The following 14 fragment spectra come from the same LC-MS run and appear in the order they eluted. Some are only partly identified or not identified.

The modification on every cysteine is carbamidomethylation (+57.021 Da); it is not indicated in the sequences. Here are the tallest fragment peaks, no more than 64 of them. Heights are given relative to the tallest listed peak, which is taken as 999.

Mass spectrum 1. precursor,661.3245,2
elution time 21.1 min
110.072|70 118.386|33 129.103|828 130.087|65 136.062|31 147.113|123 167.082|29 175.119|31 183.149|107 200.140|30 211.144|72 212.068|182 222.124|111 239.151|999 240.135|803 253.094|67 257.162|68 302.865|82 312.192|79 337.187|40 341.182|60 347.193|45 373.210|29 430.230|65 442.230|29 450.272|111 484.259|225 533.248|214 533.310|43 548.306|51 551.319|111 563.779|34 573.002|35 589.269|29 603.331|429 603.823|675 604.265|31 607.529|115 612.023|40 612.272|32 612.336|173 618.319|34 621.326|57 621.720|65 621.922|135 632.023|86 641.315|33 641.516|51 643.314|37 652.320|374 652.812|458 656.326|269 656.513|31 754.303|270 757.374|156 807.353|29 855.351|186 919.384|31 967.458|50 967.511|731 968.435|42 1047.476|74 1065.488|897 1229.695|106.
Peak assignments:
y1 +K: 147.11
y3 +AE: 347.19
y6 +PET(+79.97): 754.30
y7 +T: 855.35
y8 +I: 968.44
y9 +P: 1065.49
y9++: 533.25
b2 +QK: 257.16
y1-H2O: 129.10
y1-NH3: 130.09
y4-H3PO4: 430.23
y6-H3PO4: 656.33
y7-H3PO4: 757.37
y9-H3PO4: 967.51
y9-H2O: 1047.48
y9-H3PO4++: 484.26
y10-H3PO4++: 548.31
b2-H2O: 239.15
b2-NH3: 240.14
b3-NH3: 337.19
b4-NH3: 450.27
b5-NH3: 551.32
precursor-H3PO4++: 612.34
precursor-H2O++: 652.32
precursor-NH3++: 652.81
internal-PI-CO: 183.15
internal-PI: 211.14
internal-PIT: 312.19
ID: QKPITPET(+79.97)AEK
Est. probability: 99%
Modifications: phosphorylation on T8; Mass error: +1.4 ppm; Explained intensity: 72%; Neutral mass: 1320.634 Da

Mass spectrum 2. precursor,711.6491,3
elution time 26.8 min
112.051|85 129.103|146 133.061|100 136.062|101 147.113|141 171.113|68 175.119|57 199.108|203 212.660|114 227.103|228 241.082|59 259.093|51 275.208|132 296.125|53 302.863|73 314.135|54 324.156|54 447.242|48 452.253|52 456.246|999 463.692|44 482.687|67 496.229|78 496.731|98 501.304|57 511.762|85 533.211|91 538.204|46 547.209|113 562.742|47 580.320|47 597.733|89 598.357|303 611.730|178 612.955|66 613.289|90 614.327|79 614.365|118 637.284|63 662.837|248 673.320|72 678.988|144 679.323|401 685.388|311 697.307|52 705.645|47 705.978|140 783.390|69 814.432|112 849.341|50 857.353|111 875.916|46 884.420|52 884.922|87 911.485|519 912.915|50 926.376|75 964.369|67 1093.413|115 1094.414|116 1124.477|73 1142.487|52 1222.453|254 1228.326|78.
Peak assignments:
y1 +K: 147.11
y2 +K: 275.21
y4 +PE: 501.30
y5 +P: 598.36
y6 +S: 685.39
y7 +E: 814.43
y8 +P: 911.49
y8++: 456.25
y15++: 884.42
b2 +TP: 199.11
b7: 849.34
b8 +D: 964.37
b8++: 482.69
b9 +E: 1093.41
b9++: 547.21
b10 +E: 1222.45
b10++: 611.73
y1-H2O: 129.10
y8-H2O++: 447.24
y9-H2O++: 511.76
b9-H2O++: 538.20
b10-H3PO4: 1124.48
b10-H3PO4++: 562.74
a2: 171.11
precursor-H3PO4+++: 678.99
precursor-H2O+++: 705.65
precursor-NH3+++: 705.98
internal-EP: 227.10
internal-EE-H2O: 241.08
internal-EE: 259.09
internal-PES-H2O: 296.13
internal-PES: 314.14
internal-PPE: 324.16
internal-PPEK: 452.25
internal-PESPPE: 637.28
y15++ iso1: 884.92
b9 iso1: 1094.41
ID: TPS(+79.97)PKEEDEEPESPPEKK
Est. probability: 95%
Modifications: phosphorylation on S3; Mass error: +2.6 ppm; Explained intensity: 67%; Neutral mass: 2131.925 Da

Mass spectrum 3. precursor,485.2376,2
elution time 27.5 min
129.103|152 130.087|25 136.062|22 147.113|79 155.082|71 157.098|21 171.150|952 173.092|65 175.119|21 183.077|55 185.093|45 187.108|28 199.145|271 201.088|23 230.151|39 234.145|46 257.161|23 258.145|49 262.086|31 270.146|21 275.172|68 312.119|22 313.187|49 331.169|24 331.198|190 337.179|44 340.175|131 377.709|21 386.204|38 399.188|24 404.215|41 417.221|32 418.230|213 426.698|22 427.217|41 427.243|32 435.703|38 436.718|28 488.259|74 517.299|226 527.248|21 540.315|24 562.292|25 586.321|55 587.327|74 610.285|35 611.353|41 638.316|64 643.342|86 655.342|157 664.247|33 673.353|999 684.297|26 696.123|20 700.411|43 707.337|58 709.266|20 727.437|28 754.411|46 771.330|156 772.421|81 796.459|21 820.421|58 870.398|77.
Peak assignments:
y1 +K: 147.11
y2 +Q: 275.17
y3 +E: 404.22
y4 +I: 517.30
y5 +S(+79.97): 684.30
y6 +S: 771.33
y7 +V: 870.40
y7++: 435.70
b2 +VV: 199.15
y1-H2O: 129.10
y1-NH3: 130.09
y2-H2O: 257.16
y2-NH3: 258.15
y3-H2O: 386.20
y5-H3PO4: 586.32
y6-H3PO4: 673.35
y6-H3PO4++: 337.18
y7-H3PO4: 772.42
y7-H2O++: 426.70
a2: 171.15
internal-VS: 187.11
ID: VVSS(+79.97)IEQK
Est. probability: 98%
Modifications: phosphorylation on S4; Mass error: +2.8 ppm; Explained intensity: 61%; Neutral mass: 968.461 Da

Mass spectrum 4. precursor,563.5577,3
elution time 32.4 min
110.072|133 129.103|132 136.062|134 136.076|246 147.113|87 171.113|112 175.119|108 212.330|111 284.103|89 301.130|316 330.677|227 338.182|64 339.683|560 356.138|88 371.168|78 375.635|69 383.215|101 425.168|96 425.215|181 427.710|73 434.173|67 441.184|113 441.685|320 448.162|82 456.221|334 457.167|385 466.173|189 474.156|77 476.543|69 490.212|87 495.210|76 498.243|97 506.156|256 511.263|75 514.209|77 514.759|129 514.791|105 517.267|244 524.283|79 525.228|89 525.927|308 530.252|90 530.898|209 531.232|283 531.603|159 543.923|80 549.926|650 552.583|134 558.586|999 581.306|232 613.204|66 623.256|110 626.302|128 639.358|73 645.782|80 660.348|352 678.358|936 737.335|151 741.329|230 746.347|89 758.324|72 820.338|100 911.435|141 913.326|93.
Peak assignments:
y1 +R: 175.12
y2 +Y: 338.18
y3 +S: 425.22
y4 +V: 524.28
y5 +G: 581.31
y6 +P: 678.36
y6++: 339.68
b2 +YH: 301.13
b4 +GH: 495.21
b8++: 506.16
y6-H2O: 660.35
y6-H2O++: 330.68
y12-H3PO4++: 645.78
b6-H3PO4++: 356.14
b8-H3PO4: 913.33
b8-H3PO4++: 457.17
precursor-H3PO4+++: 530.90
immonium H: 110.07
immonium Y: 136.08
precursor-H3PO4+++ iso1: 531.23
ID: YHGHS(+79.97)M(+15.99)SDPGVSYR
Est. probability: 80%
Other possibilities: YHGHSM(+15.99)S(+79.97)DPGVSYR, probability 20%
Neutral mass: 1687.651 Da

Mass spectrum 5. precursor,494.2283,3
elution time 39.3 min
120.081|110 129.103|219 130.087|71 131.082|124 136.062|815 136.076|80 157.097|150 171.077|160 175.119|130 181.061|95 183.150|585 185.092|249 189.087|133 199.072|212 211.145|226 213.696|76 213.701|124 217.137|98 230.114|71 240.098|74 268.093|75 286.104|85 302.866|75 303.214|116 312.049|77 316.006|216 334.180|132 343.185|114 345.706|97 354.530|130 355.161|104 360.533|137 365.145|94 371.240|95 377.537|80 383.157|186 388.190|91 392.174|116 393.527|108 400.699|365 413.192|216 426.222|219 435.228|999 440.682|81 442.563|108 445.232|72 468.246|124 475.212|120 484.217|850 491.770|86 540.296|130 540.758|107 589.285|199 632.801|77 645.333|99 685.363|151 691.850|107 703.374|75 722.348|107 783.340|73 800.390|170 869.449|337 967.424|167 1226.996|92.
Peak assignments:
y2 +RK: 303.21
y6: 783.34
y6++: 392.17
y8 +PS: 967.42
y8++: 484.22
y9++ +I: 540.76
y10++ +P: 589.29
y11++ +S: 632.80
y1-H2O: 129.10
y1-NH3: 130.09
y6-H3PO4: 685.36
y6-H3PO4++: 343.19
y8-H3PO4: 869.45
y8-H3PO4++: 435.23
y8-H2O++: 475.21
y9-H3PO4++: 491.77
y10-H3PO4++: 540.30
b2-H2O: 199.07
b3-H2O: 286.10
b4-H2O: 383.16
a2: 189.09
ID: ESSPIPSPTS(+79.97)DRK
Est. probability: 60%
Other possibilities: ESSPIPSPT(+79.97)SDRK, probability 40%
Neutral mass: 1479.663 Da

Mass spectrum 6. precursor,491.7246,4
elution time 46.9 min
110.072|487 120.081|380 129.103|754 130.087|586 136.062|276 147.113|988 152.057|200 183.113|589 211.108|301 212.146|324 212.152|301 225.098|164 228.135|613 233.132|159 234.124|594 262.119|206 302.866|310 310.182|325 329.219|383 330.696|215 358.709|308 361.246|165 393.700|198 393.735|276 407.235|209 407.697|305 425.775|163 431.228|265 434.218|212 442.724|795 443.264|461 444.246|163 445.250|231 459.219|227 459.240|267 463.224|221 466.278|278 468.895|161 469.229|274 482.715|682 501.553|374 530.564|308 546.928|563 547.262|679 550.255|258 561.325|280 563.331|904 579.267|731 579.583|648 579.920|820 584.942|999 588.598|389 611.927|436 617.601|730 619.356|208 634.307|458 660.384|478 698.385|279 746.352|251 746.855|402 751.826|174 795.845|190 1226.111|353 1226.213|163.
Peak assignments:
y1 +K: 147.11
y3 +TI: 361.25
y5 +AE: 561.33
y6 +H: 698.39
y7++ +Y: 431.23
y12++: 751.83
y12+++: 501.55
y13+++ +S: 530.56
y14+++ +F: 579.58
y15+++ +N: 617.60
b2 +LN: 228.14
y1-H2O: 129.10
y1-NH3: 130.09
y11-H3PO4++: 634.31
y13-H3PO4++: 746.35
b2-NH3: 211.11
immonium H: 110.07
immonium F: 120.08
y14+++ iso1: 579.92
y13-H3PO4++ iso1: 746.86
ID: LNFSHGT(+79.97)HEYHAETIK
Est. probability: 95%
Modifications: phosphorylation on T7; Mass error: +3.4 ppm; Explained intensity: 37%; Neutral mass: 1962.869 Da

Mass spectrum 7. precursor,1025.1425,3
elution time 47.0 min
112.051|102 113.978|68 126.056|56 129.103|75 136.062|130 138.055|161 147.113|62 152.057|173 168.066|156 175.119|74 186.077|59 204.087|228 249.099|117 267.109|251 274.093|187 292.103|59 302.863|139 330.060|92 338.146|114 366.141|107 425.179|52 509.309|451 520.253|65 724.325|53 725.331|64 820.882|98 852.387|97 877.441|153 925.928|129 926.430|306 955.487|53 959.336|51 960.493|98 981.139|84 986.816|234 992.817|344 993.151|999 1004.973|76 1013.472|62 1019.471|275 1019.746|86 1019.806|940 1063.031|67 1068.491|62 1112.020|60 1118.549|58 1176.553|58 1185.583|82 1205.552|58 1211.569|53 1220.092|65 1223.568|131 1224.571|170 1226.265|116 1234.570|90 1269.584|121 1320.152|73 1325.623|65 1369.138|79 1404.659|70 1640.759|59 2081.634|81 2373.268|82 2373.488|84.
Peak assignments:
y1 +K: 147.11
y5: 509.31
y17++: 925.93
b2 +EH: 267.11
b3 +A: 338.15
b4 +S: 425.18
b7 +IDA: 724.33
b8 +Q: 852.39
b13: 1223.57
y1-H2O: 129.10
b2-H2O: 249.10
b4-H2O++: 204.09
b5-H2O: 520.25
b13-H2O: 1205.55
precursor-NH3+++: 1019.47
precursor-NH3+++ iso1: 1019.81
b13 iso1: 1224.57
ID: EHASIDAQSGAGVPNPSTSAS(+79.97)PKKS(+79.97)PPPAK
Est. probability: 35%
Other possibilities: EHASIDAQSGAGVPNPSTS(+79.97)AS(+79.97)PKKSPPPAK, probability 15%; EHASIDAQSGAGVPNPS(+79.97)TSAS(+79.97)PKKSPPPAK, probability 10%; EHASIDAQSGAGVPNPSTS(+79.97)ASPKKS(+79.97)PPPAK, probability 5%
Neutral mass: 3072.406 Da

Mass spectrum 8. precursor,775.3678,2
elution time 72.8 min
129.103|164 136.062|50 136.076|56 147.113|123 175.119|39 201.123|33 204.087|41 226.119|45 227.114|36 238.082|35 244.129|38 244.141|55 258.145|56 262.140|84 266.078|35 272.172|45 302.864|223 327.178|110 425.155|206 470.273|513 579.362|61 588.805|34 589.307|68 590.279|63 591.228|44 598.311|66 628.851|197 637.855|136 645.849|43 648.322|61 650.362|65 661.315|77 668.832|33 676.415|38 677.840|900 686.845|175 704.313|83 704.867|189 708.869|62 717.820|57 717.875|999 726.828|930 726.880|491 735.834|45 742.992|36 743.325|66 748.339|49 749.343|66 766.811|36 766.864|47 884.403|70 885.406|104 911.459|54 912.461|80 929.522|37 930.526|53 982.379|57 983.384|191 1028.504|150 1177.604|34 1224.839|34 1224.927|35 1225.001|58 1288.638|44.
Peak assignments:
y1 +K: 147.11
y2 +D: 262.14
y5 +AQE: 590.28
y6 +A: 661.32
y8 +HL: 911.46
b3 +SGL: 258.15
y1-H2O: 129.10
y2-H2O: 244.13
ID: SGLTS(+79.97)LHLAAQEDK
Est. probability: 60%
Other possibilities: SGLT(+79.97)SLHLAAQEDK, probability 25%
Neutral mass: 1548.721 Da

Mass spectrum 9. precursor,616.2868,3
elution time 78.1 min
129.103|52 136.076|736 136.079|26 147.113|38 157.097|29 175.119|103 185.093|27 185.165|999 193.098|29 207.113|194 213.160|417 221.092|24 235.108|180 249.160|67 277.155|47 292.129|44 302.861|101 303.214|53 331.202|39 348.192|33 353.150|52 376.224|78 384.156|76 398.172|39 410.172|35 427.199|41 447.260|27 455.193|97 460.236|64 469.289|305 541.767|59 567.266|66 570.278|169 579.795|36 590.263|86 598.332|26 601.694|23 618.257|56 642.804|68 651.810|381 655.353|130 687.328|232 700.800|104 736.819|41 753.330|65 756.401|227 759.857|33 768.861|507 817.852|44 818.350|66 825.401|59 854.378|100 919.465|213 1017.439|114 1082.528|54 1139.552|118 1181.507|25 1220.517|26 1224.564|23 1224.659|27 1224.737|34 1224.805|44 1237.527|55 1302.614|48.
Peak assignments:
y1 +R: 175.12
y2 +K: 303.21
y4 +PS(+79.97): 567.27
y6 +GE: 753.33
y7 +T: 854.38
y8 +Y: 1017.44
y10 +GY: 1237.53
y11++ +Y: 700.80
y13++ +YA: 817.85
b2 +VL: 213.16
b3 +Y: 376.22
b4 +A: 447.26
y4-H3PO4: 469.29
y5-H3PO4: 598.33
y6-H3PO4: 655.35
y7-H3PO4: 756.40
y8-H3PO4: 919.47
y8-H3PO4++: 460.24
y9-H3PO4: 1082.53
y9-H3PO4++: 541.77
y10-H3PO4: 1139.55
y10-H3PO4++: 570.28
y11-H3PO4: 1302.61
y11-H3PO4++: 651.81
y12-H3PO4++: 687.33
y13-H3PO4++: 768.86
y14-H3PO4++: 825.40
a2: 185.17
internal-YG-CO: 193.10
internal-YA-CO: 207.11
internal-YG: 221.09
internal-YA: 235.11
internal-LY-CO: 249.16
internal-LY: 277.16
internal-AYG: 292.13
internal-LYA: 348.19
internal-YGY: 384.16
internal-YAY: 398.17
internal-YAYG: 455.19
immonium Y: 136.08
y13++ iso1: 818.35
ID: VLYAYGYYTGEPS(+79.97)KR
Est. probability: 99%
Modifications: phosphorylation on S13; Mass error: +2.5 ppm; Explained intensity: 87%; Neutral mass: 1845.839 Da

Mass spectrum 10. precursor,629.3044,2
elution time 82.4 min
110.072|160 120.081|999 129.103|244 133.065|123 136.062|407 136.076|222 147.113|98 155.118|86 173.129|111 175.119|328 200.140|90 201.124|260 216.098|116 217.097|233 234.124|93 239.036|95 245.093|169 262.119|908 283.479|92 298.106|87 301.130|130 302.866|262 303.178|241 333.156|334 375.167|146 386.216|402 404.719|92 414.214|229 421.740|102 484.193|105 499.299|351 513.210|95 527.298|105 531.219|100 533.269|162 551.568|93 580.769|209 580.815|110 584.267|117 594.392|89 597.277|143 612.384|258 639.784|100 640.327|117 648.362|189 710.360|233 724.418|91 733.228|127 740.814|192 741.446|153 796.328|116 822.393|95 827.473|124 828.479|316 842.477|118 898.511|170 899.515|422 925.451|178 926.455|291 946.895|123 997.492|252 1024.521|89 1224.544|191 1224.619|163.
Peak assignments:
y1 +R: 175.12
y2 +Q: 303.18
y3 +T(+79.97): 484.19
y4 +I: 597.28
y5 +L: 710.36
y7 +SQ: 925.45
b2 +FN: 262.12
b3 +A: 333.16
y3-H3PO4: 386.22
y4-H3PO4: 499.30
y5-H3PO4: 612.38
y7-H3PO4: 827.47
y8-H3PO4: 898.51
b2-NH3: 245.09
b5-NH3: 531.22
a2: 234.12
internal-SQ: 216.10
immonium F: 120.08
ID: FNASQLIT(+79.97)QR
Est. probability: 99%
Modifications: phosphorylation on T8; Mass error: +2.2 ppm; Explained intensity: 42%; Neutral mass: 1256.594 Da

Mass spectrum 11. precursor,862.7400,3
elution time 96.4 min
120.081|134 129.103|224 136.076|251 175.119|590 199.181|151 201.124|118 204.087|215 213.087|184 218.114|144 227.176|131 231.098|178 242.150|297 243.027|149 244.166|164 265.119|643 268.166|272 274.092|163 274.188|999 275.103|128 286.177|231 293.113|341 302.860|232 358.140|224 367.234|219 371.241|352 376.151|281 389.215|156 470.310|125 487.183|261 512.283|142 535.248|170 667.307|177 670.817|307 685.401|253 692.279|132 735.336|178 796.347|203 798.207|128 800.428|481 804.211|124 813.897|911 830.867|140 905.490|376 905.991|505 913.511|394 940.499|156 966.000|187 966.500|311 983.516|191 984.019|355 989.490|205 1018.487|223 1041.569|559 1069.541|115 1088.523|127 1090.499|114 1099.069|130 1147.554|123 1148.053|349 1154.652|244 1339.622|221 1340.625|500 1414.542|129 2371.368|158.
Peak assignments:
y1 +R: 175.12
y2 +V: 274.19
y3 +P: 371.24
y4 +V: 470.31
y6 +TN: 685.40
y7 +D: 800.43
y8 +L: 913.51
y9 +Q: 1041.57
y10 +I: 1154.65
y16++: 905.49
y20++: 1147.55
b2 +EY: 293.11
y9-H2O++: 512.28
y18-H3PO4++: 983.52
y19-NH3++: 1088.52
b2-H2O: 275.10
b3-H2O: 376.15
b12-H2O: 1414.54
a2: 265.12
internal-TE-H2O: 213.09
internal-TE: 231.10
internal-IQ: 242.15
immonium Y: 136.08
y16++ iso1: 905.99
y18-H3PO4++ iso1: 984.02
ID: EYTESS(+79.97)PSEDKVIQLDTNVPVR
Est. probability: 80%
Other possibilities: EYTES(+79.97)SPSEDKVIQLDTNVPVR, probability 15%
Neutral mass: 2585.198 Da

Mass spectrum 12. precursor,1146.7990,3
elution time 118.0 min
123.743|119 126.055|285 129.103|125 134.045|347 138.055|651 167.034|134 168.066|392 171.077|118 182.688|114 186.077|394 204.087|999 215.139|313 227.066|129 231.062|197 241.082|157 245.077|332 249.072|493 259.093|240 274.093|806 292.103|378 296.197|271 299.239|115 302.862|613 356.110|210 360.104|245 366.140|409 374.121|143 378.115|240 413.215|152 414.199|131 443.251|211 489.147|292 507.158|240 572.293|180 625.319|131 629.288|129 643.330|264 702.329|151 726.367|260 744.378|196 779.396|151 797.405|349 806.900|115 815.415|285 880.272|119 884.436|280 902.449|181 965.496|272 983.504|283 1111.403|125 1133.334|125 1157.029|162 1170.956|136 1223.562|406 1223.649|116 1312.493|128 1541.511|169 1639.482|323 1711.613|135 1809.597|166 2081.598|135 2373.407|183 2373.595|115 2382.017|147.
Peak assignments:
y1 +D: 134.05
y2 +D: 249.07
y3 +E: 378.12
y4 +E: 507.16
y7 +EED: 880.27
y13: 1639.48
y15 +GI: 1809.60
y20++: 1111.40
y24++: 1312.49
b2 +LT: 215.14
b4 +VE: 443.25
b5 +E: 572.29
b6 +A: 643.33
b7 +T: 744.38
b8 +A: 815.42
b9 +S: 902.45
y2-H2O: 231.06
y3-H2O: 360.10
y4-H2O: 489.15
y13-H3PO4: 1541.51
y15-H3PO4: 1711.61
b3-H2O: 296.20
b6-H2O: 625.32
b7-H2O: 726.37
b8-H2O: 797.41
b9-H2O: 884.44
b10-H2O: 983.50
internal-DE-H2O: 227.07
internal-EE-H2O: 241.08
internal-DE: 245.08
internal-EE: 259.09
internal-DEE-H2O: 356.11
internal-DEE: 374.12
ID: LTVEEATASVSEGGGLQGISM(+15.99)KDS(+79.97)DEEDEEDD
Est. probability: 50%
Other possibilities: LTVEEATASVSEGGGLQGIS(+79.97)M(+15.99)KDSDEEDEEDD, probability 40%
Neutral mass: 3437.375 Da

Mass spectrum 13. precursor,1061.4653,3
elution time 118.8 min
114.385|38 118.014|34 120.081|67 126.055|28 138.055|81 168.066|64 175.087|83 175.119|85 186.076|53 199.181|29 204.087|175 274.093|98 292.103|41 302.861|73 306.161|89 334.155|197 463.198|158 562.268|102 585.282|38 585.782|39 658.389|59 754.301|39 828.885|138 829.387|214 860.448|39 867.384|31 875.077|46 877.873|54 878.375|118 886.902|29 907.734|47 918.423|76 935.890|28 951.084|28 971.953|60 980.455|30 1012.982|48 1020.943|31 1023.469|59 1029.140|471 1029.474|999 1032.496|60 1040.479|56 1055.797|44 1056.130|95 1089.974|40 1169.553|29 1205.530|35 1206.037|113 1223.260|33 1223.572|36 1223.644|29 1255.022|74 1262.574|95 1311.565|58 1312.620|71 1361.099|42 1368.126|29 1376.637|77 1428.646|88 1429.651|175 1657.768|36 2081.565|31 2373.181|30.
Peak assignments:
y1 +R: 175.12
y5: 658.39
y7 +SD: 860.45
y9 +GD: 1032.50
y10 +H: 1169.55
y10++: 585.28
y15++: 877.87
b2 +FW: 334.16
b3 +E: 463.20
b4 +V: 562.27
b12: 1428.65
y15-H3PO4++: 828.89
y22-H3PO4++: 1205.53
a2: 306.16
precursor-NH3+++: 1055.80
immonium F: 120.08
y10++ iso1: 585.78
y15-H3PO4++ iso1: 829.39
precursor-NH3+++ iso1: 1056.13
ID: FWEVISDEHGIDPTGS(+79.97)YHGDSDLQLER
Est. probability: 60%
Other possibilities: FWEVISDEHGIDPT(+79.97)GSYHGDSDLQLER, probability 30%
Neutral mass: 3181.374 Da

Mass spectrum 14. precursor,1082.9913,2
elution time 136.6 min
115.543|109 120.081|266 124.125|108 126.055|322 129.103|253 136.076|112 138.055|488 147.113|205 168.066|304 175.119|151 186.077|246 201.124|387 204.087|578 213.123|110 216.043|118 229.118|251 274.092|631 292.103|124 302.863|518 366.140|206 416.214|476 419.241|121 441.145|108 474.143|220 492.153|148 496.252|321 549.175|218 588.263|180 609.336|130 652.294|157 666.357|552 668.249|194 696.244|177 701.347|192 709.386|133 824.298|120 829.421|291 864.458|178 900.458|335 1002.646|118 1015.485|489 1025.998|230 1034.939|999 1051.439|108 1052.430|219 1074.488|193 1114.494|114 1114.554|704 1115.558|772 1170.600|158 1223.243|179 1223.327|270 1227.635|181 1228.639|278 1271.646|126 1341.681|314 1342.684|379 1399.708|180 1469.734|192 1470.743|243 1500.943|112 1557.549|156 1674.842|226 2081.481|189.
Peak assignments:
y1 +R: 175.12
y4 +GTY: 496.25
y5 +I: 609.34
y6 +G: 666.36
y7 +Y: 829.42
y8 +A: 900.46
y9 +D: 1015.49
y10 +V: 1114.55
y11 +I: 1227.64
y12 +N: 1341.68
y13 +Q: 1469.73
b3 +FTY(+79.97): 492.15
b4 +G: 549.18
b5 +F: 696.24
b6 +Q: 824.30
b8 +NI: 1051.44
b3-H2O: 474.14
a5: 668.25
precursor-NH3++: 1074.49
immonium F: 120.08
immonium Y: 136.08
immonium Y(ph): 216.04
y10 iso1: 1115.56
y12 iso1: 1342.68
y13 iso1: 1470.74
ID: FTY(+79.97)GFQNIVDAYGIGTYR
Est. probability: 99%
Modifications: phosphorylation on Y3; Mass error: +0.6 ppm; Explained intensity: 41%; Neutral mass: 2163.968 Da

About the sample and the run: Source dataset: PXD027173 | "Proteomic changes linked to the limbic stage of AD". The sample was sourced from Homo sapiens. Postmortem brain regions affected in the limbic stage of Alzheimer's disease (Braak III-IV) were compared with control brains by global proteomics, acetylation stoichiometry and phosphoproteomics. The regions are total hippocampus, CA1, entorhinal cortex and perirhinal cortex. Only 7 runs are deposited here, all from Alzheimer's disease tissue, mostly phosphoproteome runs. The sample: material: brain tissue, entorhinal cortex; clinical group: Alzheimer's disease (Braak stage III-IV); extract: Fe(III)-IMAC phosphopeptide enrichment. Enzymatic digestion was performed using trypsin. Instrument: Q Exactive HF, HCD.